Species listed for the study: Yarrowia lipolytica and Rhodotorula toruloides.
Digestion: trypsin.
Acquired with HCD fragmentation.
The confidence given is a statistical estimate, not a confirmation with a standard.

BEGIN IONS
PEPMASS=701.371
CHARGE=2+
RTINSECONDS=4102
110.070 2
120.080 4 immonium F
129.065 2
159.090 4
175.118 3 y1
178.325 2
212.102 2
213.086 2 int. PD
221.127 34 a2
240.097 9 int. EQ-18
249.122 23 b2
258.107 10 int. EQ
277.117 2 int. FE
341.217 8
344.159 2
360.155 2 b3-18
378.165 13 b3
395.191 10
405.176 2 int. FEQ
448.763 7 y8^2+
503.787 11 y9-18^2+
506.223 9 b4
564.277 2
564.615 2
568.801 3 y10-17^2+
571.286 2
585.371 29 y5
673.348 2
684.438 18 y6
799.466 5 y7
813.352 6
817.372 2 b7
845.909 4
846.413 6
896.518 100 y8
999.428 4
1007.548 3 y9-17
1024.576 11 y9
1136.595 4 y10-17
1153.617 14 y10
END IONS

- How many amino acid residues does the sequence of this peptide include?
  12 residues in total.

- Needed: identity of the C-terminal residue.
  R, that is, arginine.

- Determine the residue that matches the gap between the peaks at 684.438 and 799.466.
  Observed difference: 115.028. Matching residue: aspartate (D). Residue mass: 115.027.

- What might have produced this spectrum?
  TFEQPDVPSLLR (confidence 0.99)

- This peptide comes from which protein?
  Serine/threonine-protein kinase TOR (RHTO0S_10e01112g, A0A061BCX7, Rhodotorula toruloides), residues 1012 to 1023; number of other genes with the same peptide: 2.